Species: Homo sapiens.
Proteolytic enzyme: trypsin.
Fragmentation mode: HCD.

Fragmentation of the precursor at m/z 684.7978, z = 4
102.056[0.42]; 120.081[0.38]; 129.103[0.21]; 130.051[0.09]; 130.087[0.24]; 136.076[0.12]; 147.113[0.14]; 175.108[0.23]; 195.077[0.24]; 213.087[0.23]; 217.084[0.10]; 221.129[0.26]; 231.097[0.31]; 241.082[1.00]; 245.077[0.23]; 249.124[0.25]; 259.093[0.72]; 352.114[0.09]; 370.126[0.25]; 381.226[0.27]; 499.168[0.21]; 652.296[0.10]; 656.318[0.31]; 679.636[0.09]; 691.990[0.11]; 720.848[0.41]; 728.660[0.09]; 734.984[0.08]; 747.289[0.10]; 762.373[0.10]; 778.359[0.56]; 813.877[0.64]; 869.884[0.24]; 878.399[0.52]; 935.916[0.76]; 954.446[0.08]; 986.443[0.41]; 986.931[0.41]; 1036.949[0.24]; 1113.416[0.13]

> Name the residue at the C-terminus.
Lysine, i.e. K.

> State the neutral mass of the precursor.
The expression (m/z − 1.00728) × 4 evaluates to 2735.162 Da.

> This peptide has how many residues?
23 amino acid residues.

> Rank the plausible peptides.
EEEEFTTDEADETRSNETQNPHK
Probability correct: 99%

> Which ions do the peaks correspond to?
a1 102.06, imm(F) 120.08, y1-H2O 129.10, y1-NH3 130.09, y1 147.11, internal TD 217.08, internal FT-CO 221.13, a2 231.10, b2-H2O 241.08, internal DE 245.08, internal FT 249.12, b2 259.09, b3-H2O 370.13, y3 381.23, b4-H2O 499.17, y11^2 656.32, y12^2 720.85, b6-H2O 747.29, y13^2 778.36, y14^2 813.88, y15-NH3^2 869.88, y15^2 878.40, y16^2 935.92, y17^2 986.44, y18^2 1036.95

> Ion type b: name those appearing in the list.
b2.

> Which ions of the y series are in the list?
y1, y3, y11, y12, y13, y14, y15, y16, y17 and y18.

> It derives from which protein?
DNA-directed primase/polymerase protein (PRIMPOL, Q96LW4), residues 475 to 497.

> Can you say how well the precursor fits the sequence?
m/z calculated: 684.7930. Resulting error: +7.0 ppm.